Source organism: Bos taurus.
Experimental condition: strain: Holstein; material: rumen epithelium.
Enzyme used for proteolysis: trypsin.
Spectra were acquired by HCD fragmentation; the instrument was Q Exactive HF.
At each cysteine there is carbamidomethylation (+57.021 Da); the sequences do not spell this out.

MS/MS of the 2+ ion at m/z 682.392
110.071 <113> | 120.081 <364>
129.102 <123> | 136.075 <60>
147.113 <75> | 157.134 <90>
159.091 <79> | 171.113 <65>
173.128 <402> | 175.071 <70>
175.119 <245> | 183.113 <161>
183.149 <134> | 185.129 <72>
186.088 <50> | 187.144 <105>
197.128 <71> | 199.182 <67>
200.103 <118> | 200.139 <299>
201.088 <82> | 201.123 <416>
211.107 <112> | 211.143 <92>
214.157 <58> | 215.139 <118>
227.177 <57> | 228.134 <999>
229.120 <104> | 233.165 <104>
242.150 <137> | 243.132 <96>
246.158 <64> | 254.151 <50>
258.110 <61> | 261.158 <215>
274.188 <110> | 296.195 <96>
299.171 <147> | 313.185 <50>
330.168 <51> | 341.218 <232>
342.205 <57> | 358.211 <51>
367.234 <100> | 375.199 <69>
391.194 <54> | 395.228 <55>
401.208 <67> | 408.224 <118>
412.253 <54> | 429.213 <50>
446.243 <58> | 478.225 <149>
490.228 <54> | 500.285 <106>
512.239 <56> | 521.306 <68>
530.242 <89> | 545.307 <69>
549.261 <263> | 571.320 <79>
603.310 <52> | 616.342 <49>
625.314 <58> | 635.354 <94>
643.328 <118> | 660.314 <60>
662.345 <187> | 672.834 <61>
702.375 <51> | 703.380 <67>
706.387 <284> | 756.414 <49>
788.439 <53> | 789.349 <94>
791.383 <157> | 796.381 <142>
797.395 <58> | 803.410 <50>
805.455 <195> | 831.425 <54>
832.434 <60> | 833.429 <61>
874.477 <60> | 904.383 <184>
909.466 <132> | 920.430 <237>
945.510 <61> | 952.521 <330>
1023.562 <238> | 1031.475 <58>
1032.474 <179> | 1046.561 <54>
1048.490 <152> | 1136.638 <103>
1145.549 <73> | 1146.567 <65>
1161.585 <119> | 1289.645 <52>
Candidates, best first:
* LNLAFVANLFNK (confidence 0.99)
Mods: none | Monoisotopic mass: 1362.7660 Da | Matched intensity: 36% | Backbone bonds with an ion: 10 of 11 | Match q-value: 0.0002 | Organism: Bos taurus | Measured neutral mass: 1362.769 Da | Order taken from the database: L1-N2
Labelled peaks: [(228.134, "b2"), (120.081, "immonium F"), (952.521, "y8"), (200.139, "a2"), (706.387, "y6"), (1023.562, "y9"), (341.218, "b3"), (261.158, "y2"), (805.455, "y7"), (299.171, "internal NLA"), (129.102, "y1-H2O"), (408.224, "y3"), (211.107, "b2-NH3"), (1136.638, "y10"), (635.354, "y5"), (147.113, "y1"), (375.199, "internal NLF"), (521.306, "y4"), (446.243, "internal NLAF"), (395.228, "b4-NH3"), (391.194, "y3-NH3"), (412.253, "b4")]